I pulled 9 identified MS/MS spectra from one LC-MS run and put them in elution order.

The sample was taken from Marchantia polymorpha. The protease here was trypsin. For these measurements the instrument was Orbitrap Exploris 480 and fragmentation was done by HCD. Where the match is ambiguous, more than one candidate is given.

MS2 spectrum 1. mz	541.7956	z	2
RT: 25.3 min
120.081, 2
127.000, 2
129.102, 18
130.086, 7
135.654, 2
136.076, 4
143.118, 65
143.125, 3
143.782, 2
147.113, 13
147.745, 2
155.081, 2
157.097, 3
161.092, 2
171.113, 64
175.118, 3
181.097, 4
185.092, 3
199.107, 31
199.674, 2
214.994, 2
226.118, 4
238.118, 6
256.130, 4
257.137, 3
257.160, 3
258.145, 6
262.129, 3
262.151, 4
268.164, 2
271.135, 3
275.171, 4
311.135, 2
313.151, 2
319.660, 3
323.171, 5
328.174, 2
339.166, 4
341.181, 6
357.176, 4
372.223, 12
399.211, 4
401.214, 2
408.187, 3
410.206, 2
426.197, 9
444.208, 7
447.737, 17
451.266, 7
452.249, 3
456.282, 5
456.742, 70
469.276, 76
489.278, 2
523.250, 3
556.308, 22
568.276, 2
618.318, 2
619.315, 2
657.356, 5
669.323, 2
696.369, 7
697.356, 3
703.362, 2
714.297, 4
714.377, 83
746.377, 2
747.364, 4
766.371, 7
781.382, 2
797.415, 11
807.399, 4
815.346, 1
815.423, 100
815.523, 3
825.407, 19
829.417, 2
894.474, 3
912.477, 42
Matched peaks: {"y8": 815.423, "y7": 714.377, "y4": 469.276, "y9 2+": 456.742, "a2": 143.118, "b2": 171.113, "y9": 912.477, "int PT": 199.107, "y5": 556.308, "y1-H2O": 129.102, "y9-H2O 2+": 447.737, "y1": 147.113, "y3": 372.223, "y8-H2O": 797.415, "y1-NH3": 130.086, "y4-H2O": 451.266, "y7-H2O": 696.369, "int PTGTS": 444.208, "y2-NH3": 258.145, "int PTG-H2O": 238.118, "y6": 657.356, "int PPQ": 323.171, "int PT-H2O": 181.097, "int PTGT": 357.176, "int PQ": 226.118, "y2": 275.171, "int PTG": 256.130, "y8-H2O 2+": 399.211, "y4-NH3": 452.249, "int SP": 185.092, "int SP-CO": 157.097, "y2-H2O": 257.160, "y9-H2O": 894.474, "y7-NH3": 697.356, "b3": 268.164}
Interpretation: AVPTGTSPPQK
Conf.: very high
Error: -0.1 ppm | Source protein: Nucleobase-ascorbate transporter 12 (AXG93_1433s1060, A0A176W8P5) | Taxon: Marchantia polymorpha

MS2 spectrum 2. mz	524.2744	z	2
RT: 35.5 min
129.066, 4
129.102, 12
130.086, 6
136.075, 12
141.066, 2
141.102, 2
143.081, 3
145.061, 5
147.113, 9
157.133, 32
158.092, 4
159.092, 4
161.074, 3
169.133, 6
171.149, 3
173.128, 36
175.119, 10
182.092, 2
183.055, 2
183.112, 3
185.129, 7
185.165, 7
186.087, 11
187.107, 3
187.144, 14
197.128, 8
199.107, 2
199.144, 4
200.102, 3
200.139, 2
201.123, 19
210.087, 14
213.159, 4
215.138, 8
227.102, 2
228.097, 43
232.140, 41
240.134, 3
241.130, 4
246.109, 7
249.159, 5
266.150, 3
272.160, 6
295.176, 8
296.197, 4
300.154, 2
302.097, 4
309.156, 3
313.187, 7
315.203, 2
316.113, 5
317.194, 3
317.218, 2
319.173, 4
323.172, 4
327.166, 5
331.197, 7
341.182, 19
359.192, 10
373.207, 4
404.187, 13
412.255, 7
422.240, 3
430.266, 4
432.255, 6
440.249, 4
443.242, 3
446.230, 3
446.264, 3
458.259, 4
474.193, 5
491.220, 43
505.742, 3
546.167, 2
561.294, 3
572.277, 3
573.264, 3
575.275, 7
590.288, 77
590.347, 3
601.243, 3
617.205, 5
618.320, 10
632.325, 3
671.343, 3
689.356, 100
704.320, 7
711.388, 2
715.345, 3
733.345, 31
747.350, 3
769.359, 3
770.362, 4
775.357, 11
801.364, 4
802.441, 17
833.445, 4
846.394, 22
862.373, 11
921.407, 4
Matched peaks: {"y7": 689.356, "y6": 590.288, "b3-H2O": 228.097, "y5": 491.220, "y2": 232.140, "b4-H2O": 341.182, "y8": 802.441, "int TI-CO": 187.144, "y4": 404.187, "y1": 175.119, "b4": 359.192, "int TI-H2O": 197.128, "int TI": 215.138, "b3": 246.109, "a4": 331.197, "int IV-CO": 185.165, "y5-NH3": 474.193, "b2": 145.061, "int IV": 213.159, "int VV": 199.144, "y1-NH3": 158.092, "b5": 458.259, "b5-H2O": 440.249, "a5": 430.266, "y6-H2O": 572.277, "y7-H2O": 671.343, "y9-H2O 2+": 443.242, "int VV-CO": 171.149, "int VS": 187.107, "y6-NH3": 573.264}
Interpretation: GSTIVVSGDGR
Conf.: very high
Error: -1.3 ppm

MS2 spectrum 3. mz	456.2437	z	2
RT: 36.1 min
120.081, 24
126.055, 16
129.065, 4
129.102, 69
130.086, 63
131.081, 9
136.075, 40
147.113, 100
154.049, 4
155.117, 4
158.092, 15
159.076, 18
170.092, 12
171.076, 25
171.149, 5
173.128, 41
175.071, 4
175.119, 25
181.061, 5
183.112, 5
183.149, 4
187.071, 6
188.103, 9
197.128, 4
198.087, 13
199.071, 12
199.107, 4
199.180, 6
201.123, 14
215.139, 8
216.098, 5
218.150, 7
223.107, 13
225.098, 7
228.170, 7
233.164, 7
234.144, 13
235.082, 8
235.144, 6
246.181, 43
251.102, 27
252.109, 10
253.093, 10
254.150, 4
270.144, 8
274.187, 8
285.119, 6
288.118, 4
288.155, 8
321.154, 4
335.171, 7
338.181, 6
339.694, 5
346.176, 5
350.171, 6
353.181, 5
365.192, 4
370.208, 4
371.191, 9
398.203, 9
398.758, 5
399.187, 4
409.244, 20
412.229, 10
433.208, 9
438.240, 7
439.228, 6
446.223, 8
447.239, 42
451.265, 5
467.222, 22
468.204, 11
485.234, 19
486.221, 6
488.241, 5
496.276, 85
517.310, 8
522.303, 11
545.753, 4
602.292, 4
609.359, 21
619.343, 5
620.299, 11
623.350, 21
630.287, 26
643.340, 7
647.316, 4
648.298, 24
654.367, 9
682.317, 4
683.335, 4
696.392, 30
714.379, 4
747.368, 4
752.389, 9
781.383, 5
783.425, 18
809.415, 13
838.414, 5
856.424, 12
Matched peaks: {"y1": 147.113, "y4": 496.276, "y1-H2O": 129.102, "y1-NH3": 130.086, "y2": 246.181, "precursor-H2O 2+": 447.239, "int SL-CO": 173.128, "imm(Y)": 136.075, "y6": 696.392, "int SY": 251.102, "b6-H2O": 648.298, "y5": 609.359, "y3": 409.244, "b5-H2O": 485.234, "y7": 783.425, "int SL": 201.123, "b2-H2O": 198.087, "int SY-CO": 223.107, "b2-NH3": 199.071, "a2": 188.103, "b4-H2O": 398.203, "int SSL": 288.155, "int SSL-H2O": 270.144, "y2-H2O": 228.170, "b5-NH3": 486.221, "int SYV": 350.171, "b3-H2O": 285.119, "b2": 216.098, "y6-H2O 2+": 339.694, "int SL-H2O": 183.112, "b7-H2O": 747.368, "b4-NH3": 399.187, "int SS": 175.071}
Interpretation: QSSLSYVK
Conf.: very high
Error: -3.5 ppm

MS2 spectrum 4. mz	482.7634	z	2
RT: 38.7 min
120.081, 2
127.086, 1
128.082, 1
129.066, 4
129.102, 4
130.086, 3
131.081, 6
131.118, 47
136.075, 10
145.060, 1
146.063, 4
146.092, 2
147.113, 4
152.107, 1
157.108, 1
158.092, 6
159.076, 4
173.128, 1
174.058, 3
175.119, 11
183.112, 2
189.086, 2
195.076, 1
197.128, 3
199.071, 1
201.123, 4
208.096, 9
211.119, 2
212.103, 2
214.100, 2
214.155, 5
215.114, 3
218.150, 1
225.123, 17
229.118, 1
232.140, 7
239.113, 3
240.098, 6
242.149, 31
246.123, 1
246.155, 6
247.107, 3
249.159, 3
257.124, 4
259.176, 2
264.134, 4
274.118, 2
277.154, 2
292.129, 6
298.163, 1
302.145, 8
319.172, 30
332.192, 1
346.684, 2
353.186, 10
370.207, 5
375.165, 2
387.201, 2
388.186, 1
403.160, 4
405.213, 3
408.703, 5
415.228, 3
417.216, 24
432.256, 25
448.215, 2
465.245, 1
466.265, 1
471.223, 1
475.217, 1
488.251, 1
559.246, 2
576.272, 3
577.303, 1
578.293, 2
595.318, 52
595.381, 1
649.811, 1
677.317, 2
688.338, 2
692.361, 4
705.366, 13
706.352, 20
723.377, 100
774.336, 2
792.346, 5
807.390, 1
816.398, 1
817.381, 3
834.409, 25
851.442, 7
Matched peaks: {"y6": 723.377, "y5": 595.318, "b2": 242.149, "y3": 319.172, "y4": 432.256, "y7-NH3": 834.409, "y7-H2O 2+": 417.216, "y6-NH3": 706.352, "b2-NH3": 225.123, "y6-H2O": 705.366, "y1": 175.119, "imm(Y)": 136.075, "y3-NH3": 302.145, "y7": 851.442, "y2": 232.140, "int QY": 292.129, "y1-NH3": 158.092, "b3": 370.207, "a2": 214.155, "int QY-CO": 264.134, "int IS": 201.123, "int QQ": 257.124, "int YI-CO": 249.159, "y2-NH3": 215.114, "int QYI": 405.213, "y4-NH3": 415.228, "int YI": 277.154, "y5-NH3": 578.293, "int IS-H2O": 183.112, "y5-H2O": 577.303, "y5 2+": 298.163, "int SG": 145.060, "int IS-CO": 173.128, "y1-H2O": 157.108}
Interpretation: LQQYISGR
Conf.: very high
Error: -1.6 ppm | Source protein: Enoyl-CoA hydratase (AXG93_3545s1120, A0A176VW16) | Taxon: Marchantia polymorpha

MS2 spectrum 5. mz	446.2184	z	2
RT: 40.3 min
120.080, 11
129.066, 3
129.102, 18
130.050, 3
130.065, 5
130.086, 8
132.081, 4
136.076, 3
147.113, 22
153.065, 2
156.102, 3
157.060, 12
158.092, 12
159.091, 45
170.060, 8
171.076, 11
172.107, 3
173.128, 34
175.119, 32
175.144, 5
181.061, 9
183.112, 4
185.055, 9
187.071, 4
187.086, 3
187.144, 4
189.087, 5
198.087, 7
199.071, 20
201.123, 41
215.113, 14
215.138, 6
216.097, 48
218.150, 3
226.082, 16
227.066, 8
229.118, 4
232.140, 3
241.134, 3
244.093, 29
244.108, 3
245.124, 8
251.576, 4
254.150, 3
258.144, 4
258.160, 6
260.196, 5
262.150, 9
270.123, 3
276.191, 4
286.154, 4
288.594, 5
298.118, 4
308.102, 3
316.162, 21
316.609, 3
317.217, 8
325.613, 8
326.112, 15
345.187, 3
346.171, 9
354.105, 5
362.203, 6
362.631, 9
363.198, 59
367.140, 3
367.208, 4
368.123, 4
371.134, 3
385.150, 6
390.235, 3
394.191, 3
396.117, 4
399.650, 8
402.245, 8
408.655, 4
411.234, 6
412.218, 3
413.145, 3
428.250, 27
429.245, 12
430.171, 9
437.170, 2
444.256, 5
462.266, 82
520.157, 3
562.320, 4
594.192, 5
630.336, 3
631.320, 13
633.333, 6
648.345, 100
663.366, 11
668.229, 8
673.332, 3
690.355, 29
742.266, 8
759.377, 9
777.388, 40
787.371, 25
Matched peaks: {"y5": 648.345, "y4": 462.266, "y3": 363.198, "a2": 216.097, "imm(W)": 159.091, "int VT": 201.123, "y6": 777.388, "int VT-CO": 173.128, "y1": 175.119, "b2": 244.093, "y5-NH3 2+": 316.162, "b2-H2O": 226.082, "y5-NH3": 631.320, "y1-NH3": 158.092, "int TS-H2O": 171.076, "y3-NH3": 346.171, "b3": 430.171, "y6-H2O": 759.377, "y2": 262.150, "y2-NH3": 245.124, "b2-NH3": 227.066, "int WV-CO": 258.160, "int TS": 189.087, "y4-H2O": 444.256, "int WV": 286.154, "int VT-H2O": 183.112, "y5-H2O": 630.336, "b3-NH3": 413.145, "y3-H2O": 345.187}
Interpretation: NEWVTSR
Conf.: very high
Error: -2.7 ppm

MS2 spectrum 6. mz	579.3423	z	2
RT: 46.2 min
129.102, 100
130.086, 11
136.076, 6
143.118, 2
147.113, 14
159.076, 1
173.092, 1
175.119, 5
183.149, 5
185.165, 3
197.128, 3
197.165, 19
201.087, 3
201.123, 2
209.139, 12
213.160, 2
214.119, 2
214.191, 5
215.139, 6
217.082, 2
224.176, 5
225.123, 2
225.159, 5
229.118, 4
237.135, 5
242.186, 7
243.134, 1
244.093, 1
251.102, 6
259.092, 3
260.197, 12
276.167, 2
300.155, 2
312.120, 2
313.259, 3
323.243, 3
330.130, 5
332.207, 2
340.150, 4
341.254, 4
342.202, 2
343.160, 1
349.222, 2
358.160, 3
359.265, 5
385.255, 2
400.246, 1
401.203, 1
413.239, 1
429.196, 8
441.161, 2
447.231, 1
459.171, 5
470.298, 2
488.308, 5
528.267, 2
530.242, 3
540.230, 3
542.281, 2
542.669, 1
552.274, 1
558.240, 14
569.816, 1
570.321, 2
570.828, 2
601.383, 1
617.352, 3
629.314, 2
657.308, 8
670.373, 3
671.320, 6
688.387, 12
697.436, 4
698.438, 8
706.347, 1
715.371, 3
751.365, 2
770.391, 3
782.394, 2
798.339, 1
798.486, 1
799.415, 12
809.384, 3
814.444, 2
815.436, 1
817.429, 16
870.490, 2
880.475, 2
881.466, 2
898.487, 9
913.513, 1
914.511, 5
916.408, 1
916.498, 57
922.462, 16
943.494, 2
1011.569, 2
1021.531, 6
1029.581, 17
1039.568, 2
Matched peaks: {"y1-H2O": 129.102, "y8": 916.498, "y9": 1029.581, "y7": 817.429, "y1": 147.113, "y6": 688.387, "b7": 799.415, "y2": 260.197, "y1-NH3": 130.086, "b8": 898.487, "int VEAE": 429.196, "b2": 242.186, "y3": 359.265, "int EAEE": 459.171, "y4": 488.308, "b2-H2O": 224.176, "a2": 214.191, "int EAE": 330.130, "b2-NH3": 225.159, "b3": 341.254, "int EEV-H2O": 340.150, "a3": 313.259, "int EEV": 358.160, "y5": 617.352, "b6": 670.373, "b3-H2O": 323.243, "a8": 870.490, "precursor-NH3 2+": 570.828, "int IVE": 342.202, "b9": 1011.569, "b7-NH3": 782.394, "b8-NH3": 881.466, "b4": 470.298, "b8-H2O": 880.475, "int EAE-H2O": 312.120, "int VEA": 300.155, "int IVEA": 413.239}
Interpretation: KIVEAEEVLK
Conf.: very high
Error: -0.3 ppm

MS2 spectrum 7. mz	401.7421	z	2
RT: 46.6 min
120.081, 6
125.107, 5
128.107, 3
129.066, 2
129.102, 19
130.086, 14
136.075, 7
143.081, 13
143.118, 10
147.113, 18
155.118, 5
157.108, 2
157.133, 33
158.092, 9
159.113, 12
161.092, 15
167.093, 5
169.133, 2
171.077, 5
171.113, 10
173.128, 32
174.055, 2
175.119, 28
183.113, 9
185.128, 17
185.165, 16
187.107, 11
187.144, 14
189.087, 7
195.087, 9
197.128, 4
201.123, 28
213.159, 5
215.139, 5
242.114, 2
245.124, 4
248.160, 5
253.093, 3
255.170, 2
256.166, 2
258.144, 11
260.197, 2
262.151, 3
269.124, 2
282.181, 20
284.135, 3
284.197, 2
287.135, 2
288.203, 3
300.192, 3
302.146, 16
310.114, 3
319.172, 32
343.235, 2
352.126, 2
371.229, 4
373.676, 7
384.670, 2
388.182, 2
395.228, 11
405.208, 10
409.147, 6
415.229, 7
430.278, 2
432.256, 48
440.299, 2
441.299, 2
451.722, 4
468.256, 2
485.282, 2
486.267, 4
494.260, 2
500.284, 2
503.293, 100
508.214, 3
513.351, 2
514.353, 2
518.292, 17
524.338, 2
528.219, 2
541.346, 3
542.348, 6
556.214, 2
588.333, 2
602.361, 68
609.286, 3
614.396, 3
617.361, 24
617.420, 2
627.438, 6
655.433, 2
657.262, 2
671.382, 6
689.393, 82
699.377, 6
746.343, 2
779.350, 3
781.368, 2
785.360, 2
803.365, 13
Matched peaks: {"y5": 503.293, "y7": 689.393, "y6": 602.361, "y4": 432.256, "int AI-CO": 157.133, "y3": 319.172, "a2": 173.128, "y1": 175.119, "b2": 201.123, "b3-H2O": 282.181, "int AI": 185.128, "y3-NH3": 302.146, "int SV-CO": 159.113, "int SV": 187.107, "int SVA": 258.144, "int VA-CO": 143.118, "int VA": 171.113, "b2-H2O": 183.113, "y1-NH3": 158.092, "y4-NH3": 415.229, "y7-H2O": 671.382, "y2-NH3": 245.124, "b4": 371.229, "y5-NH3": 486.267, "b3": 300.192, "y2": 262.151, "a4": 343.235, "int VAI": 284.197, "y5-H2O": 485.282, "y1-H2O": 157.108}
Interpretation: LSVAIGSR
Conf.: very high
Error: -1.5 ppm | Source protein: TATA element modulatory factor 1 TATA binding domain-containing protein (AXG93_3017s1040, A0A176WHG9) | Taxon: Marchantia polymorpha

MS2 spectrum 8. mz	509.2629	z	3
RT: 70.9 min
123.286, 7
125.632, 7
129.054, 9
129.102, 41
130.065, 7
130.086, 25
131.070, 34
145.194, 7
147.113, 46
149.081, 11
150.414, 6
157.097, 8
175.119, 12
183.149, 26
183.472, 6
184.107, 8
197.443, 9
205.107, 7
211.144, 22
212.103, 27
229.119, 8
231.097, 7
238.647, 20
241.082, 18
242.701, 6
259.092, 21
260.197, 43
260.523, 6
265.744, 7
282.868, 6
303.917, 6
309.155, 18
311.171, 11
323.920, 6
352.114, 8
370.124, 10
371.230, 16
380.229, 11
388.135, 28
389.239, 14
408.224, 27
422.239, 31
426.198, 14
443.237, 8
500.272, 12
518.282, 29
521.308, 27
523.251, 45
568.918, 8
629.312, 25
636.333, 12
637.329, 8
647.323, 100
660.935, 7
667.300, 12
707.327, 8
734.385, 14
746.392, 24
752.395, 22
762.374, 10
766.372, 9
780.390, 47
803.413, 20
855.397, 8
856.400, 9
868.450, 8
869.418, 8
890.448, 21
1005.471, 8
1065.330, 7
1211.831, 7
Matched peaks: {"y5": 647.323, "b8": 780.390, "y1": 147.113, "int PPNVD": 523.251, "y2": 260.197, "y1-H2O": 129.102, "b4": 422.239, "y4": 518.282, "int EEE": 388.135, "b5": 521.308, "int PPNV": 408.224, "int PN": 212.103, "a2": 183.149, "y5-H2O": 629.312, "y1-NH3": 130.086, "y6": 746.392, "a8": 752.395, "b2": 211.144, "int EE": 259.092, "y8": 890.448, "y7": 803.413, "int PPN": 309.155, "int EE-H2O": 241.082, "y3-H2O": 371.230, "y3": 389.239, "int PNVD": 426.198, "y4-H2O": 500.272, "b6": 636.333, "int PNV": 311.171, "b8-H2O": 762.374, "int EEE-H2O": 370.124, "int PN-CO": 184.107, "y9": 1005.471, "int VE": 229.119, "int GV": 157.097, "int EE-CO": 231.097}
Interpretation: LPPNVDSGVEEELK
Conf.: very high
Error: -0.2 ppm

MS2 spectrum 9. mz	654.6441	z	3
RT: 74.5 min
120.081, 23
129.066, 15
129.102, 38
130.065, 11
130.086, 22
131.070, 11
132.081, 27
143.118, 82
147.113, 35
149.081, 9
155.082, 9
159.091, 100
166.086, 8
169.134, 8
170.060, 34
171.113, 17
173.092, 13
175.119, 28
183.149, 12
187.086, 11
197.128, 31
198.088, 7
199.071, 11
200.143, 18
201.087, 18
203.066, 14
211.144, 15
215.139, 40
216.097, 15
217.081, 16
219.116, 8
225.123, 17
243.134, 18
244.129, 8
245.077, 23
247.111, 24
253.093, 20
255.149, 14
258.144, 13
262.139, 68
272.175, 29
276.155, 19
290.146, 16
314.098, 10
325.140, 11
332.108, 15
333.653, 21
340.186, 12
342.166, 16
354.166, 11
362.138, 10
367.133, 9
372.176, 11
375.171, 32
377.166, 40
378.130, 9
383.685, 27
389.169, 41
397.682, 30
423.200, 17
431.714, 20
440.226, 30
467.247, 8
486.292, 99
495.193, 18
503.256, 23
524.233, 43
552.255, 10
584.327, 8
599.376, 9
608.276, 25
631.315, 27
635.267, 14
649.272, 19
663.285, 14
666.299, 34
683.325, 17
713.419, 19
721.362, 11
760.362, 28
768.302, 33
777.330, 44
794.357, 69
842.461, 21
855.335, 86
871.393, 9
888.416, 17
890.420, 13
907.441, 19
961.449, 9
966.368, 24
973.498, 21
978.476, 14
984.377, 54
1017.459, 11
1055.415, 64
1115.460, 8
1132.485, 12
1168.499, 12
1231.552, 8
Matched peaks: {"a2": 215.139, "y1": 175.119, "y6": 760.362, "y5": 631.315, "y4": 503.256, "b2": 243.134, "b2-H2O": 225.123, "y7": 888.416, "y2": 290.146, "y9": 1132.485, "b3-H2O": 354.166, "y8": 1017.459, "b3": 372.176, "y7-NH3": 871.393, "y10": 1231.552, "b5": 584.327, "y9-NH3": 1115.460, "b4-H2O": 467.247}
Interpretation: EIEIVM(+15.99)VDEQEQNVDR
Conf.: high
Error: +2.9 ppm